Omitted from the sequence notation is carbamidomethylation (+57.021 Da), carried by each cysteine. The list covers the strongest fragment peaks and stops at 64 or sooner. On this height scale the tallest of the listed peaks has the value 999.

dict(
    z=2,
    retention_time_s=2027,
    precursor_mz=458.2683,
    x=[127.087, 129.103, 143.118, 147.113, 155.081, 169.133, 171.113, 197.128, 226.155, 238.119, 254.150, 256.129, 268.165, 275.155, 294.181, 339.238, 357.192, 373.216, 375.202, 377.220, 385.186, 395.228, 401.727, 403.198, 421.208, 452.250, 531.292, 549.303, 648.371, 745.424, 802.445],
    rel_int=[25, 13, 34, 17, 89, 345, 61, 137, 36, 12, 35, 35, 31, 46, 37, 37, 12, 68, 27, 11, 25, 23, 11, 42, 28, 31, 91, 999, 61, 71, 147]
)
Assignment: LGPVPGTFK [high]
PTMs: none | Theoretical neutral mass: 914.5226 Da | Precursor mass error: -0.6 ppm | Matched intensity: 94% | Bonds covered: 8 of 8 | Residues the ladder does not order: none
Identified fragments: {"y1": 147.113, "y2": 294.181, "y3": 395.228, "y4": 452.250, "y5": 549.303, "y5(2+)": 275.155, "y6": 648.371, "y7": 745.424, "y7(2+)": 373.216, "y8": 802.445, "y8(2+)": 401.727, "b2": 171.113, "b3": 268.165, "y1-18": 129.103, "y3-18": 377.220, "y5-18": 531.292, "a2": 143.118, "internal-GP-28": 127.087, "internal-GP": 155.081, "internal-PV-28": 169.133, "internal-PV": 197.128, "internal-PGT-18": 238.119, "internal-GPV": 254.150, "internal-PGT": 256.129, "internal-PGTF": 403.198}

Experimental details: The sample: run type: standard. Fragmentation was carried out by HCD. Sample: chemically synthesised peptides.